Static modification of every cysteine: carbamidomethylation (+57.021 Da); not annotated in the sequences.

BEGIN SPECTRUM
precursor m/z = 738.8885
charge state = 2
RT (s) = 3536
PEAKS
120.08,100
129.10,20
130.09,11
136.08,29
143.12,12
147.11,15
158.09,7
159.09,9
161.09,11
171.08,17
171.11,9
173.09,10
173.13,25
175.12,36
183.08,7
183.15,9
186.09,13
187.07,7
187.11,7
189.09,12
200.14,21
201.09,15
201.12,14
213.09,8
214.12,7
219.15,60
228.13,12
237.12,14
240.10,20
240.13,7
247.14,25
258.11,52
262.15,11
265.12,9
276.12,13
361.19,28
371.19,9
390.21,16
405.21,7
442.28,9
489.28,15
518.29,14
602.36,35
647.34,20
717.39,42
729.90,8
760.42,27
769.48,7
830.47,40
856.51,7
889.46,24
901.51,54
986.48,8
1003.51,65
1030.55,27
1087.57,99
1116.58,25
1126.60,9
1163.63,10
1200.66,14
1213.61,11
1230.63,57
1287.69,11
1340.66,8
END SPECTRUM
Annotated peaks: 175.12 [y1 +R] | 405.21 [y3 +TE] | 518.29 [y4 +L] | 647.34 [y5 +E] | 760.42 [y6 +L] | 889.46 [y7 +E] | 1003.51 [y8 +N] | 1116.58 [y9 +L] | 1230.63 [y10 +N] | 247.14 [b2 +FV] | 361.19 [b3 +N] | 158.09 [y1-17] | 986.48 [y8-17] | 1213.61 [y10-17] | 219.15 [a2] | 120.08 [imm F]
Putative IDs: {"FVNLNELELTER": 0.99}
Formula: C65H105N17O22 | Precursor mass error: +0.3 ppm | Intensity explained: 38% | Cleavages seen: 9 of 11 | Observed mass: 1475.762 Da | Order taken from the database: F1-V2, T10-E11
Apparently also in the isolation window: TSSLGEALDLVQSR, 2+, precursor 738.39. Ions: 189.09 [b2] | 262.15 [y2] | 276.12 [b3] | 390.21 [y3] | 489.28 [y4] | 602.36 [y5] | 717.39 [y6] | 830.47 [y7] | 901.51 [y8] | 1030.55 [y9] | 1087.57 [y10] | 1200.66 [y11] | 1287.69 [y12]

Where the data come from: Sample conditions: organism: Metallosphaera javensis; material: whole cells; treatment: none (host monoculture). Digestion enzyme: trypsin. Instrument used: Orbitrap Exploris 480. Fragmentation used: HCD.